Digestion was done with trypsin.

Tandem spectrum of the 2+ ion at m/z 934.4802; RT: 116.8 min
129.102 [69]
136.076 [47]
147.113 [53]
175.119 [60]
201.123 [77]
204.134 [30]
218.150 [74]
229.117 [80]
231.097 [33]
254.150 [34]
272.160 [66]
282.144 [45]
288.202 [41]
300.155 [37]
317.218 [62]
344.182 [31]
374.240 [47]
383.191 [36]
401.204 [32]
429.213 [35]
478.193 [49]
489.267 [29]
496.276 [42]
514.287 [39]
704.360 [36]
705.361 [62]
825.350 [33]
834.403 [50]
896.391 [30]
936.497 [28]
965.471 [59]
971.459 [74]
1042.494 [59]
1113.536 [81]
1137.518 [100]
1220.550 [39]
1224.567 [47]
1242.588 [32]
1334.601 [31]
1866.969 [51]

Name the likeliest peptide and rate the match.
LGLTELQAAHEMAEGVAK, 0.95

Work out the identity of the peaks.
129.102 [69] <y1-H2O>
136.076 [47] <unknown>
147.113 [53] <y1>
175.119 [60] <unknown>
201.123 [77] <y2-NH3>
204.134 [30] <unknown>
218.150 [74] <y2>
229.117 [80] <unknown>
231.097 [33] <unknown>
254.150 [34] <internal-GLT-H2O>
272.160 [66] <internal-GLT>
282.144 [45] <unknown>
288.202 [41] <unknown>
300.155 [37] <unknown>
317.218 [62] <y3>
344.182 [31] <internal-LTE>
374.240 [47] <y4>
383.191 [36] <unknown>
401.204 [32] <internal-GLTE>
429.213 [35] <unknown>
478.193 [49] <unknown>
489.267 [29] <unknown>
496.276 [42] <b5-H2O>
514.287 [39] <b5>
704.360 [36] <unknown>
705.361 [62] <y7>
825.350 [33] <unknown>
834.403 [50] <y8>
896.391 [30] <unknown>
936.497 [28] <unknown>
965.471 [59] <unknown>
971.459 [74] <y9>
1042.494 [59] <y10>
1113.536 [81] <y11>
1137.518 [100] <unknown>
1220.550 [39] <unknown>
1224.567 [47] <y12-NH3>
1242.588 [32] <unknown>
1334.601 [31] <unknown>
1866.969 [51] <unknown>

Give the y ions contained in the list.
y1, y2, y3, y4, y7, y8, y9, y10 and y11.

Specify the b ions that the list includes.
b5.

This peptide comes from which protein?
Taurocyamine kinase (Smp_194770, P16641), residues 721 to 738 (shared; other genes: 1).

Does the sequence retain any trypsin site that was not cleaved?
Missed sites: 0.